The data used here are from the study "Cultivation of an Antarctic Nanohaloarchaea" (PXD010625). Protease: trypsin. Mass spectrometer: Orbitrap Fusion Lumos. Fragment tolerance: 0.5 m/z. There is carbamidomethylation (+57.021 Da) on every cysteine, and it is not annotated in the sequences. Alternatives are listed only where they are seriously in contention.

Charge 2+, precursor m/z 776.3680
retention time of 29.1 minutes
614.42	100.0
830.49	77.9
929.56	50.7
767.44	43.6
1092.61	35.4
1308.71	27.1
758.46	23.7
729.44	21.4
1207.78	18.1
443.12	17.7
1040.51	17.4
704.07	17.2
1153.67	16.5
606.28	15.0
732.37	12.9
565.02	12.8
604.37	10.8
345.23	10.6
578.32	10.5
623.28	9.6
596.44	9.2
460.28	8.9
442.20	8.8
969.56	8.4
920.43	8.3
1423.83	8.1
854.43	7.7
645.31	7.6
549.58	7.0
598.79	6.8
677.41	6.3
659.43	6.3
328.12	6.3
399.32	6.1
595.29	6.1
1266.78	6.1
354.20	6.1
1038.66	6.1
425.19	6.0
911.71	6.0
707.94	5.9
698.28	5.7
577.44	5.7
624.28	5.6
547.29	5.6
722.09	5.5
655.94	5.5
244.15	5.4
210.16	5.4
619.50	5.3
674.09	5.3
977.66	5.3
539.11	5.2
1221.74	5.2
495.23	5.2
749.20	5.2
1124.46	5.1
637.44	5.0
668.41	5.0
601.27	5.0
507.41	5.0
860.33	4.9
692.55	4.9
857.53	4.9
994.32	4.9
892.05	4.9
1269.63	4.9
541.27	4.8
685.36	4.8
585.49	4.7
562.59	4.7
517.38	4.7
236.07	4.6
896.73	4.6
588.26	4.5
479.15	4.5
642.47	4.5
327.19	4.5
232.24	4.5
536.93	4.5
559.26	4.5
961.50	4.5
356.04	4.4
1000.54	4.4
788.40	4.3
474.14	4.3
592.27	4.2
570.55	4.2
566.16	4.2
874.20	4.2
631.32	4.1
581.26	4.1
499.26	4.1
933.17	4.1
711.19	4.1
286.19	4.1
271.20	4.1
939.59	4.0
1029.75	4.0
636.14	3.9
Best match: QDTDYVTDPTAIGR [99%]
Modifications: none
Mass error: +0.1 ppm
Matched intensity: 53%
Backbone bonds with an ion: 10 of 13
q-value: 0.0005
Observed mass: 1550.721 Da
Residues the ladder does not order: T10-I12, G13-R14
Interpreted peaks: y2 (232.24) | b2 (244.15) | b3-NH3 (328.12) | b3 or y3 (345.23) | y4-NH3 (399.32) | b4-H2O (442.20) | b4-NH3 (443.12) | b4 (460.28) | y5 (517.38) | a5 (595.29) | y6-H2O (596.44) | y11 2+ (604.37) | b5-NH3 (606.28) | y6 (614.42) | b5 (623.28) | y7 (729.44) | precursor-H2O 2+ (767.44) | y8 (830.49) | b8-H2O (920.43) | y9 (929.56) | y10 (1092.61) | y11 (1207.78) | y12 (1308.71) | y13 (1423.83)